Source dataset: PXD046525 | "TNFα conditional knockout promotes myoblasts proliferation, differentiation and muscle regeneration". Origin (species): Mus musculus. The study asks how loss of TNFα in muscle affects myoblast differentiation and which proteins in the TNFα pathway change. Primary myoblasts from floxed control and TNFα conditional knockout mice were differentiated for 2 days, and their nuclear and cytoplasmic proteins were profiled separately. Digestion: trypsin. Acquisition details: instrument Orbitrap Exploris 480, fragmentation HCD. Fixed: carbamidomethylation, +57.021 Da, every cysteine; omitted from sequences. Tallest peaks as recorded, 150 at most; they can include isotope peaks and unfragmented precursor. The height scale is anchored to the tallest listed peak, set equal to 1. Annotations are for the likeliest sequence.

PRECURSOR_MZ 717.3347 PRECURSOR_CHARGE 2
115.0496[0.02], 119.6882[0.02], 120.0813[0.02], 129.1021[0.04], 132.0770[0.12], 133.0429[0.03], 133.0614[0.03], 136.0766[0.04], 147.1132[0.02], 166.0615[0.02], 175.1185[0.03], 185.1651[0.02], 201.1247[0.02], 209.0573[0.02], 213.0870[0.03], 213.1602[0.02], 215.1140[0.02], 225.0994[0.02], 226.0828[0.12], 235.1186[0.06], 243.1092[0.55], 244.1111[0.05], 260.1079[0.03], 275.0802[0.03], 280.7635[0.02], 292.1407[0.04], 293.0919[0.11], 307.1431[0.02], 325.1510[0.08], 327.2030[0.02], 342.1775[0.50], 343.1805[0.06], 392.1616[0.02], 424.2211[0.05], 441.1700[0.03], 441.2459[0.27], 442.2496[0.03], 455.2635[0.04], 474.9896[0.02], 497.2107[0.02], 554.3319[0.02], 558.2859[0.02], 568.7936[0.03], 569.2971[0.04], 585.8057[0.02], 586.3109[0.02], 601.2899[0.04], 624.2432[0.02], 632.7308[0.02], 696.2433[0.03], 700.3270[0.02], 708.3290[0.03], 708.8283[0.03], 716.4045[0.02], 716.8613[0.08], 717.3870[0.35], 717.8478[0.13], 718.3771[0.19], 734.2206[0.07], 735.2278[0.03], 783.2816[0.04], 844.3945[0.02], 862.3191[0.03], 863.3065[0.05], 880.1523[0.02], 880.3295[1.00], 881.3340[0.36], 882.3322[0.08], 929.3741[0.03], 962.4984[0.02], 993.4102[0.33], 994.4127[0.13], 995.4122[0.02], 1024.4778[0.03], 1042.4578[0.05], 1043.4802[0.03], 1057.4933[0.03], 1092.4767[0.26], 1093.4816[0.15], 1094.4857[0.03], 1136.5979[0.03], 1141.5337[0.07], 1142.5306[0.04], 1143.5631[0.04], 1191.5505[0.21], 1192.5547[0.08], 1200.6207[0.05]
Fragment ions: [(147.1132, "y_1 +K"), (696.2433, "y_5"), (783.2816, "y_6 +S"), (880.3295, "y_7 +P"), (993.4102, "y_8 +I"), (497.2107, "y_8(2+)"), (1092.4767, "y_9 +V"), (1191.5505, "y_10 +V"), (243.1092, "b_2 +NQ"), (342.1775, "b_3 +V"), (441.2459, "b_4 +V"), (554.3319, "b_5 +I"), (129.1021, "y_1-H2O"), (862.3191, "y_7-H2O"), (863.3065, "y_7-NH3"), (225.0994, "b_2-H2O"), (226.0828, "b_2-NH3"), (325.1510, "b_3-NH3"), (424.2211, "b_4-NH3"), (215.1140, "a_2"), (708.3290, "parent-H2O(2+)"), (185.1651, "int VI-CO"), (213.1602, "int VI"), (275.0802, "int CN"), (327.2030, "int QVV"), (734.2206, "int PSCCND"), (133.0429, "Imm-C(cam)"), (244.1111, "b_2 isotope"), (343.1805, "b_3 isotope"), (442.2496, "b_4 isotope"), (708.8283, "parent-H2O(2+) isotope"), (735.2278, "int PSCCND isotope"), (881.3340, "y_7 isotope"), (882.3322, "y_7 2nd isotope"), (994.4127, "y_8 isotope"), (995.4122, "y_8 2nd isotope"), (1093.4816, "y_9 isotope"), (1094.4857, "y_9 2nd isotope"), (1192.5547, "y_10 isotope")]
Candidate sequences:
* NQVVIPSCCNDK (prob. 90%)
PTMs: only the fixed ones
Molecular formula: C57H96N18O21S2
Calculated monoisotopic mass: 1432.6439 Da
Precursor mass error: +7.6 ppm
Bond coverage: 7 of 11
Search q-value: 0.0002
Species: Mus musculus
Residues whose order the peaks leave open: N1-Q2, C8-D11